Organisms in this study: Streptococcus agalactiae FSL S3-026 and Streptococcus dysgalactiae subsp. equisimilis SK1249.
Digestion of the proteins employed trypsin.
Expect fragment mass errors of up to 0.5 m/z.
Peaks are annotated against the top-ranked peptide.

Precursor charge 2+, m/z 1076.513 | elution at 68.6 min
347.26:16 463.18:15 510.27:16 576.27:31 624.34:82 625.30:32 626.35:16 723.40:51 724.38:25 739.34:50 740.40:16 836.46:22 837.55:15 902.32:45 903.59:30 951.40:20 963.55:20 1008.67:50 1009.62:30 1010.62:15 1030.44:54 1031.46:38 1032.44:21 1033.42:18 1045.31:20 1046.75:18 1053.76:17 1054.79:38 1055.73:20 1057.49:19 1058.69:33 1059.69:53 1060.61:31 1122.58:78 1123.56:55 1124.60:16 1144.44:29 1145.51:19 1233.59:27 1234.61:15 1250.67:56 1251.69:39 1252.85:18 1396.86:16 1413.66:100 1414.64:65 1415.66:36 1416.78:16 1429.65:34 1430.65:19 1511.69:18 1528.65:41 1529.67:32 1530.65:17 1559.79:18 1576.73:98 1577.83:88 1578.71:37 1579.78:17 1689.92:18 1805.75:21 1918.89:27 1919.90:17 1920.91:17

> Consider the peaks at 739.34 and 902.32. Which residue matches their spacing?
The gap is 162.98, which matches tyrosine (Y), residue mass 163.06.

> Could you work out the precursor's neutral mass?
2151.011 Da, obtained as 2 × (m/z − 1.00728).

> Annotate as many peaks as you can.
347.26  y3
463.18  b4
510.27  y4
576.27  b5
624.34  y5
625.30  y5 iso1
723.40  y6
724.38  y6 iso1
739.34  b6
740.40  b6 iso1
836.46  y7
837.55  y7 iso1
902.32  b7
951.40  y8
1008.67  y9
1009.62  y9 iso1
1030.44  b8
1031.46  b8 iso1
1122.58  y10
1123.56  y10 iso1
1144.44  b9
1145.51  b9 iso1
1233.59  y11-NH3
1234.61  y11-NH3 iso1
1250.67  y11
1251.69  y11 iso1
1413.66  y12
1414.64  y12 iso1
1429.65  b12
1430.65  b12 iso1
1511.69  b13-NH3
1528.65  b13
1529.67  b13 iso1
1559.79  y13-NH3
1576.73  y13
1577.83  y13 iso1
1689.92  y14
1805.75  b15
1918.89  b16
1919.90  b16 iso1

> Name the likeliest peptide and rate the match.
MMEAIYYQNGDIVNYLSK
Posterior probability: 0.99

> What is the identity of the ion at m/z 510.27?
m/z 510.27 is y4: the last 4 residues (YLSK), charge 1+.

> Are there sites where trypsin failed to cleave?
Count: 0.

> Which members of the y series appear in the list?
y3, y4, y5, y6, y7, y8, y9, y10, y11, y12, y13 and y14.